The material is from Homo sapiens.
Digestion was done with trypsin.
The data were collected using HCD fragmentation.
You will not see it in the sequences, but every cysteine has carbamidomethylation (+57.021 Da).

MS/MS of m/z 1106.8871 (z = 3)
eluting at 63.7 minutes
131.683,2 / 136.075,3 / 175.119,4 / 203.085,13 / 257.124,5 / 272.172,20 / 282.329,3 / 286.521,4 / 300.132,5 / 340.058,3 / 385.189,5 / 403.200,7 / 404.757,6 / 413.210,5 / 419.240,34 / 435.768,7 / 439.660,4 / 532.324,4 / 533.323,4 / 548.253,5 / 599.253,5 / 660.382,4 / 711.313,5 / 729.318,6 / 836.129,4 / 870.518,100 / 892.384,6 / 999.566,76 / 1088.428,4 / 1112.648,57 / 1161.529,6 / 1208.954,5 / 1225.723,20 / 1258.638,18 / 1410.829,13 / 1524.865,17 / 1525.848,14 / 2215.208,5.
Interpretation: AMLSYYYSTVMEQQVNGQLIEPLQIFPR (prob. 99%)
Mods: none
Calculated monoisotopic mass: 3317.6465 Da
Species: Homo sapiens
Residues whose order the peaks leave open: A1-M2, L3-S4, S8-V15, G17-Q18, P22-L23
Fragment assignments:
* 175.119 = y1
* 272.172 = y2
* 419.240 = y3
* 532.324 = y4
* 660.382 = y5
* 870.518 = y7
* 435.768 = y7 2+
* 999.566 = y8
* 1112.648 = y9
* 1225.723 = y10
* 1410.829 = y12
* 1524.865 = y13
* 203.085 = b2
* 403.200 = b4
* 729.318 = b6
* 892.384 = b7
* 385.189 = b4-H2O
* 548.253 = b5-H2O
* 711.313 = b6-H2O
* 1161.529 = b10-H2O
* 257.124 = internal-QQ
* 300.132 = internal-NGQ
* 136.075 = Y immonium